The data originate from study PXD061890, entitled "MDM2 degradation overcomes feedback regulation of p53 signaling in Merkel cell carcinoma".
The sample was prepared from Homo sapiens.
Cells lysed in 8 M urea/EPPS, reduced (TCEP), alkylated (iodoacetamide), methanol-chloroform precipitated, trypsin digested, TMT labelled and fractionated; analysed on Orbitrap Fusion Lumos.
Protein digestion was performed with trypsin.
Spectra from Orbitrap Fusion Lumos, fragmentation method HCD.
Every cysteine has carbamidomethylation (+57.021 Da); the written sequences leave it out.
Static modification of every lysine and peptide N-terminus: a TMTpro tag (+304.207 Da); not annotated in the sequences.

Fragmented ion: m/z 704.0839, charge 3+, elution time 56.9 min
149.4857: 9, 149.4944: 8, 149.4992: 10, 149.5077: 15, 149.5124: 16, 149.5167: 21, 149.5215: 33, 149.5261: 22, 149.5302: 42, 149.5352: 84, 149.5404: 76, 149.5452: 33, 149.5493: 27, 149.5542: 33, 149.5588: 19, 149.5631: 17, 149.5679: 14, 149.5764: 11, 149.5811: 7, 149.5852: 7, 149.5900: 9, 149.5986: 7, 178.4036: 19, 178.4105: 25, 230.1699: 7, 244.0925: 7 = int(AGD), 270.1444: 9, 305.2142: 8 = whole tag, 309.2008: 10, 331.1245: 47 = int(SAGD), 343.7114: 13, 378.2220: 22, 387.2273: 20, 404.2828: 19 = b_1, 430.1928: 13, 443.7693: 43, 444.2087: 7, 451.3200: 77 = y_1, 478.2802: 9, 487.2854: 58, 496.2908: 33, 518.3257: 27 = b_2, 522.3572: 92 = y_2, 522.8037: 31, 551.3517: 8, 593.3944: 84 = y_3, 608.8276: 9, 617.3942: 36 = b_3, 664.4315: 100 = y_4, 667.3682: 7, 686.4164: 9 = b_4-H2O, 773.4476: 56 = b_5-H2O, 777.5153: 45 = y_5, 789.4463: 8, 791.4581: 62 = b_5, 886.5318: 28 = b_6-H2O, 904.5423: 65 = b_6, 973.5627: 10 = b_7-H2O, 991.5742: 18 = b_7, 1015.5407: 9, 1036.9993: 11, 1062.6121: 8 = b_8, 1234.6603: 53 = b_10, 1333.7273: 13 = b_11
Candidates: {"VNVSSISAGDVIAAAK": "secure"}
Elemental formula: C80[13C]14H162N20[15N]4O29
Monoisotopic mass: 2109.2291 Da
Error: +0.4 ppm
Bonds covered: 13 of 15
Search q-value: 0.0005
From protein: Dihydropyrimidinase-related protein 5 (DPYSL5, Q9BPU6)
Residues: 246-261
Protein's organism: Homo sapiens
Precursor neutral mass: 2109.230 Da
Termini: one end was not made by the enzyme